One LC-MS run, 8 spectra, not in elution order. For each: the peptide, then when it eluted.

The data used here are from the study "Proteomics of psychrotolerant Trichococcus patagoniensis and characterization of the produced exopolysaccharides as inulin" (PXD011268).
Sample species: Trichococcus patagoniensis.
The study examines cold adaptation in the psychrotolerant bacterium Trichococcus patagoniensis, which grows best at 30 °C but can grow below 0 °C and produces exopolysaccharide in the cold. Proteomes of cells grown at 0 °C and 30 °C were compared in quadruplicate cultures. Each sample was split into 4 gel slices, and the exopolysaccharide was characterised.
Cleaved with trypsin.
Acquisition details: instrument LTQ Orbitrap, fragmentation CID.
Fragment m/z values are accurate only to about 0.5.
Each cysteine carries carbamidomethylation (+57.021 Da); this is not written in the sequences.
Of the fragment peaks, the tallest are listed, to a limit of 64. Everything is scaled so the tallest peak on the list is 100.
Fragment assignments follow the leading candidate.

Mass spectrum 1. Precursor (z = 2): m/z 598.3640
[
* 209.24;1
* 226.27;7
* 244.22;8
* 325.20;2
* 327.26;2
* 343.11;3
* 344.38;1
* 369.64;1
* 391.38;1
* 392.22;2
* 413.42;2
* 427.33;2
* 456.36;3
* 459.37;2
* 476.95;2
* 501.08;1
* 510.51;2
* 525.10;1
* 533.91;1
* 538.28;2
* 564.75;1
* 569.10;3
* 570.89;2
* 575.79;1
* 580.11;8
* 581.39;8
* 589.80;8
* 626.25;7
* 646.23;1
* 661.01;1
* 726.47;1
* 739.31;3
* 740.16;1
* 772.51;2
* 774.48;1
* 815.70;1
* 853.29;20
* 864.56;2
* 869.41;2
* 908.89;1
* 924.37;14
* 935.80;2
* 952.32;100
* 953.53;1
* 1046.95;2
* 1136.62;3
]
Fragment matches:
mz,ion
244.22,y2
343.11,y3
456.36,b4
569.10,b5
626.25,b6
739.31,b7
853.29,b8
427.33,b8++
952.32,b9
924.37,a9
740.16,b7 isotope
Leading candidate: RAVELGLNVPK
Certainty: 99%
Other possibilities: n/a
tR = 25.8 min

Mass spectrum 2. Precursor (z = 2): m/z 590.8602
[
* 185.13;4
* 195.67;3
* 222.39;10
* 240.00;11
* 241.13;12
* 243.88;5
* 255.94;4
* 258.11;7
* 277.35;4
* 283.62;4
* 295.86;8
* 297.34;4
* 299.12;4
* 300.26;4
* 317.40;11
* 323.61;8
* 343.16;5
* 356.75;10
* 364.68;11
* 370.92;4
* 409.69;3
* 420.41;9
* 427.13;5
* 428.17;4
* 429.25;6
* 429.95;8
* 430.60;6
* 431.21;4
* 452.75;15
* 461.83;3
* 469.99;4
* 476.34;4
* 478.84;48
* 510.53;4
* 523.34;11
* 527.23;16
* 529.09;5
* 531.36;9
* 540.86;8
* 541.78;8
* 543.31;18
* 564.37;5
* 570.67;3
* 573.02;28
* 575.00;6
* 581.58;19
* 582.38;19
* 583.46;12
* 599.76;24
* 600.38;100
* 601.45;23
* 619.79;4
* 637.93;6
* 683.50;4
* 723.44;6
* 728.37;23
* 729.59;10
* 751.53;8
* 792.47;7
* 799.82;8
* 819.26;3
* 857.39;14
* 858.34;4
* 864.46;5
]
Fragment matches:
mz,ion
317.40,y3
543.31,y5
600.38,y6
728.37,y7
364.68,y7++
857.39,y8
478.84,y9++
751.53,b7
864.46,b8
299.12,y3-H2O
564.37,b5-NH3
601.45,y6 isotope
858.34,y8 isotope
Leading candidate: (pyro)-QIVEKGLLAAR
Certainty: 99%
Other possibilities: n/a
tR = 32.5 min

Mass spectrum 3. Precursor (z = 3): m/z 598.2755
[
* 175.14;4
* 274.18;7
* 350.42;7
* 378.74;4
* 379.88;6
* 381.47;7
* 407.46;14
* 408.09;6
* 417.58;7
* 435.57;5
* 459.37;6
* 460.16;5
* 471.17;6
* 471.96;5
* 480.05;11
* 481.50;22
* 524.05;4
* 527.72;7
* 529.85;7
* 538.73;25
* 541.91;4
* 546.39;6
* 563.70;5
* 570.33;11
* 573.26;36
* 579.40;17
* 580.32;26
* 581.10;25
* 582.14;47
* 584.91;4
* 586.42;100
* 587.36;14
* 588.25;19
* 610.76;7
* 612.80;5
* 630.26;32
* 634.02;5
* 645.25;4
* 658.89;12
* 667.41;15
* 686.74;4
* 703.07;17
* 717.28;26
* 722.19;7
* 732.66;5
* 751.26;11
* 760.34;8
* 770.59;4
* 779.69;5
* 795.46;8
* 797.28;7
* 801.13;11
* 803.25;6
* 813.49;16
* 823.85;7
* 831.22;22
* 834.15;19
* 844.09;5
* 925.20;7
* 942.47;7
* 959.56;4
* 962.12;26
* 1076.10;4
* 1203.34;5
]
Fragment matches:
mz,ion
175.14,y1
274.18,y2
573.26,y5
630.26,y6
717.28,y7
831.22,y8
480.05,y9++
667.41,y12++
732.66,y13++
797.28,y14++
588.25,b5
703.07,b6
834.15,b7
417.58,b7++
962.12,b8
481.50,b8++
538.73,b9++
582.14,b10++
610.76,b11++
760.34,b14++
751.26,b14-H2O++
658.89,b12-H2O++ or y12-NH3++
801.13,b15-H2O++ or b15-NH3++
Leading candidate: KAEMQDMQNSGNGQVR
Certainty: 99%
Other possibilities: n/a
tR = 12.0 min

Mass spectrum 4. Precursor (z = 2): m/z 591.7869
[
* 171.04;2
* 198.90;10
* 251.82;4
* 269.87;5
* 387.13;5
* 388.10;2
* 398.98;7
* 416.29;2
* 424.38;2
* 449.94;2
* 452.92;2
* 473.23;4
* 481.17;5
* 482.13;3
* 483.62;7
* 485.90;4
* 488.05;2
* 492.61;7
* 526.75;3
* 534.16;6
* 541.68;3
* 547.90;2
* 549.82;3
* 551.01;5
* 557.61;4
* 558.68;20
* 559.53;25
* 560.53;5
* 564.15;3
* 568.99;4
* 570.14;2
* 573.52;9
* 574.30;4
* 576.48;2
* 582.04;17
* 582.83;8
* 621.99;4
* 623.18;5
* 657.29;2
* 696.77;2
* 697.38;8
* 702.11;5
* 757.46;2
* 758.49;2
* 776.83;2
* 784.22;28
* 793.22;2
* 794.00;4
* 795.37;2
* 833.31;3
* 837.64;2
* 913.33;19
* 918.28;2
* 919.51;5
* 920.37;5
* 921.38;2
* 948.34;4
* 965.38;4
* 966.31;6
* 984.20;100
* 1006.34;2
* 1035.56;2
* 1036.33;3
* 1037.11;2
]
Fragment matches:
mz,ion
481.17,y4
697.38,y6
784.22,y7
913.33,y8
984.20,y9
492.61,y9++
198.90,b2
269.87,b3
398.98,b4
485.90,b5
702.11,b7
1036.33,b10
966.31,y9-H2O
568.99,b6-H2O
570.14,b6-H2O isotope
Leading candidate: VVAESTDGNYK
Certainty: 99%
Other possibilities: n/a
tR = 10.5 min

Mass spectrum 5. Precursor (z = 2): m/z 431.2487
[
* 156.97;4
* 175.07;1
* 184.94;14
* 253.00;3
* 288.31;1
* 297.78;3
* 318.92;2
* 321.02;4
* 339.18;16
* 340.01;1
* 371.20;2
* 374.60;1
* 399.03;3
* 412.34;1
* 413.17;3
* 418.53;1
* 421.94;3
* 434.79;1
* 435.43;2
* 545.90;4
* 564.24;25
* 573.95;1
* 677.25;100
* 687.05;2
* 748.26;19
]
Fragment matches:
mz,ion
564.24,y4
677.25,y5
339.18,y5++
748.26,y6
184.94,b2
399.03,a4
Leading candidate: IALEM(ox)LR
Certainty: 99%
Other possibilities: n/a
tR = 25.3 min

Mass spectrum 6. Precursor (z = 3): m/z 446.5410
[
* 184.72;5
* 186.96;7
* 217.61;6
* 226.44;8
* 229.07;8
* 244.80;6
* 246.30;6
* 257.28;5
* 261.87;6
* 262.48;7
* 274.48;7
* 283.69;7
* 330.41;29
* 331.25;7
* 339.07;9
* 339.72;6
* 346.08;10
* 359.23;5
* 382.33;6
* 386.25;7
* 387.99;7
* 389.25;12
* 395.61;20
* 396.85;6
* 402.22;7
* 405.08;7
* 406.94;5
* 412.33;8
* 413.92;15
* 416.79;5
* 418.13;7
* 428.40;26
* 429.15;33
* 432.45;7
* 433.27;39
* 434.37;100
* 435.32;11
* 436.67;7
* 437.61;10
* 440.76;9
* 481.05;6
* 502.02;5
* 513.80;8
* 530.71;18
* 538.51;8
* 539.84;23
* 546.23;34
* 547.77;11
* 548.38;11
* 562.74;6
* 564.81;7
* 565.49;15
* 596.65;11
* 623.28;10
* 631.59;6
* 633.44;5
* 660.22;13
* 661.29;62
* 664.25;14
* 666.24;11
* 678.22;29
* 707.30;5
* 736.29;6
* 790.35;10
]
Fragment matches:
mz,ion
434.37,y4
548.38,y5
339.07,y6++
433.27,b3
546.23,b4
661.29,b5
790.35,b6
395.61,b6++
359.23,y3-H2O
440.76,precursor-H2O+++
435.32,y4 isotope
Leading candidate: RFELDENGDSR
Certainty: 99%
Other possibilities: n/a
tR = 18.7 min

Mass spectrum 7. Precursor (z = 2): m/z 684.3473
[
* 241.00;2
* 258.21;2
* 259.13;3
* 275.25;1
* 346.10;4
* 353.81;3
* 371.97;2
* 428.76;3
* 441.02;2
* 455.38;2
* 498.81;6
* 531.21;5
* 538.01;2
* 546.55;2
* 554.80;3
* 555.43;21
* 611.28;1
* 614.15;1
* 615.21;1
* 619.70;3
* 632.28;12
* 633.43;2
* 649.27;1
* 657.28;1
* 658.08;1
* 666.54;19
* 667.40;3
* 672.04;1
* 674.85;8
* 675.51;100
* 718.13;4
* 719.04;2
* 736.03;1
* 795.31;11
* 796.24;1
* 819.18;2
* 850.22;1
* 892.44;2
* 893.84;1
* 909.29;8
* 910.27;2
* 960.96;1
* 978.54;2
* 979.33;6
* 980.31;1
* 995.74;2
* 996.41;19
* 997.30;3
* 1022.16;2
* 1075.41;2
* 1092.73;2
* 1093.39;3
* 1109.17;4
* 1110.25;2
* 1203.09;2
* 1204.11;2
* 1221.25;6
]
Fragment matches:
mz,ion
346.10,y3
531.21,y5
632.28,y6
795.31,y7
909.29,y8
996.41,y9
498.81,y9++
555.43,y10++
619.70,y11++
259.13,b2
1093.39,b10
979.33,y9-NH3
241.00,b2-H2O
718.13,b6-H2O
675.51,precursor-H2O++
633.43,y6 isotope
719.04,b6-H2O isotope
796.24,y7 isotope
910.27,y8 isotope
980.31,y9-NH3 isotope
997.30,y9 isotope
Leading candidate: EEISNYTGKAQK
Certainty: 99%
Other possibilities: n/a
tR = 12.8 min

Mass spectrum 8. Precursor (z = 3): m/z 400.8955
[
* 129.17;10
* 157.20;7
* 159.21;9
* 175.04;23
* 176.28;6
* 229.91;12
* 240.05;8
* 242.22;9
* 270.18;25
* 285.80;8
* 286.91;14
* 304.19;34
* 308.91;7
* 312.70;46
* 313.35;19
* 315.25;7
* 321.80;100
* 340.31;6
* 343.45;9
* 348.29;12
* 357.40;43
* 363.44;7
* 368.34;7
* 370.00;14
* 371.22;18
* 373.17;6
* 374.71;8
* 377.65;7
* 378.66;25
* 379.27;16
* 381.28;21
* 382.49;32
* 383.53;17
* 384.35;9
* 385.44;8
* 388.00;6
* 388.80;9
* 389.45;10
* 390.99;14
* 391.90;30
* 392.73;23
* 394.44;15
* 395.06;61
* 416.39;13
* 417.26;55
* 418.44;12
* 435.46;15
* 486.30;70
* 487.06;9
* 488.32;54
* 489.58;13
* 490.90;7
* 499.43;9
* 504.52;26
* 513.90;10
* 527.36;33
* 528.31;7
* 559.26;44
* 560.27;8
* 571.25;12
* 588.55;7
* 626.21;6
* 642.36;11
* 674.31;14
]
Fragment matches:
mz,ion
175.04,y1
304.19,y2
417.26,y3
488.32,y4
559.26,y5
674.31,y6
270.18,b2
527.36,b4
642.36,b5
321.80,b5++
357.40,b6++
157.20,y1-H2O
381.28,b3-H2O
312.70,b5-H2O++
129.17,a1
242.22,a2
371.22,a3
513.90,b9++ or y9-H2O++
395.06,precursor-H2O+++
418.44,y3 isotope
528.31,b4 isotope
560.27,y5 isotope
Leading candidate: RIEKDAALER
Certainty: 99%
Other possibilities: n/a
tR = 10.0 min